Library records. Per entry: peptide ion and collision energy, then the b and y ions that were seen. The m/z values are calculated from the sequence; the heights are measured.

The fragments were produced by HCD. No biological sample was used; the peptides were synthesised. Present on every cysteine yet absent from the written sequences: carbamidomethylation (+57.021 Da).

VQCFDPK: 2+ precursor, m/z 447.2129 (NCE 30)
147.113 8 y1+
228.134 18 b2+
244.166 100 y2+
359.193 3 y3+
388.165 6 b3+
506.261 3 y4+
650.260 2 b5+
666.292 24 y5+
794.350 8 y6+

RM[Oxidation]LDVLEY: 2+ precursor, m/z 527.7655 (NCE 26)
182.081 74 y1+
311.124 12 y2+
316.165 3 b5++
372.707 7 b6++
424.208 3 y3+
437.229 9 b7++
532.255 10 b4+
631.323 70 b5+
744.407 100 b6+
873.450 100 b7+

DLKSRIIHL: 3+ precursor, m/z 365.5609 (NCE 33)
132.102 40 y1+
229.118 6 b2+
269.161 60 y2+
300.677 22 b5++
357.219 15 b6++
369.735 43 y6++
382.245 6 y3+
413.761 3 b7++
433.782 100 y7++
482.290 6 b8++
490.324 7 y8++
600.346 21 b5+
651.430 5 y5+
713.430 16 b6+
738.462 24 y6+
826.515 15 b7+
866.557 7 y7+